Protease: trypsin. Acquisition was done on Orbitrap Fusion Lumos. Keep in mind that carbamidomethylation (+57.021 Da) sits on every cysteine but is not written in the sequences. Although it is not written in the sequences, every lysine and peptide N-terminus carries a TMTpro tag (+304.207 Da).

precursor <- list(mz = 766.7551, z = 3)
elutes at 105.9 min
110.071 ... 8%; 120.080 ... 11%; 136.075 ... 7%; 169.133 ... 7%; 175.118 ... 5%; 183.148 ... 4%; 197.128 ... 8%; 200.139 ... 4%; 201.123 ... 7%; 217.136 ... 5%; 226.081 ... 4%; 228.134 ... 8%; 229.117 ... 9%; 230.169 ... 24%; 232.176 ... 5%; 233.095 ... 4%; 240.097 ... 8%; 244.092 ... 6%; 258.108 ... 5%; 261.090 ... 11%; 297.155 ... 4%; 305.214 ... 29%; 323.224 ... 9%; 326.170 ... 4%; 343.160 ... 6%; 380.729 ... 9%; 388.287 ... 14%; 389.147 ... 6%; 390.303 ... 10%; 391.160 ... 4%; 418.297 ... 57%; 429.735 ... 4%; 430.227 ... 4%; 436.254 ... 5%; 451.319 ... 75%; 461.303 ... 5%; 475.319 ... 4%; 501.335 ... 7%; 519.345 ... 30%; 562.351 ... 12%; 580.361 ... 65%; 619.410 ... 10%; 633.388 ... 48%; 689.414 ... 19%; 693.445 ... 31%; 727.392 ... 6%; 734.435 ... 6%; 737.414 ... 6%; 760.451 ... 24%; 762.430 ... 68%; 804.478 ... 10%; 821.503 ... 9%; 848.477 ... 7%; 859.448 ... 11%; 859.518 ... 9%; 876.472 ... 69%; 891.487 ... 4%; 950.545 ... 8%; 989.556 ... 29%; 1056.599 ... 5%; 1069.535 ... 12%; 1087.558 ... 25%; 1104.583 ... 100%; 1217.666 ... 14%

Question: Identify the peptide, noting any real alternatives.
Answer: LTNENLDLMEQLEK
Confidence: 99%

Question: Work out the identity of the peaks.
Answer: [(200.139, "NL-28 internal"), (201.123, "LD-28 internal"), (226.081, "NE-18 internal"), (228.134, "NL internal"), (229.117, "LD internal"), (233.095, "ME-28 internal"), (240.097, "EQ-18 internal"), (244.092, "NE internal"), (258.108, "EQ internal"), (261.090, "ME internal"), (305.214, "intact tag"), (343.160, "NLD internal"), (389.147, "MEQ internal"), (390.303, "a1"), (418.297, "b1"), (451.319, "y1"), (501.335, "b2-18"), (519.345, "b2"), (562.351, "y2-18"), (580.361, "y2"), (633.388, "b3"), (693.445, "y3"), (734.435, "a4"), (762.430, "b4"), (804.478, "y4-17"), (821.503, "y4"), (848.477, "a5"), (859.448, "b5-17"), (876.472, "b5"), (950.545, "y5"), (989.556, "b6"), (1087.558, "b7-17"), (1104.583, "b7"), (1217.666, "b8")]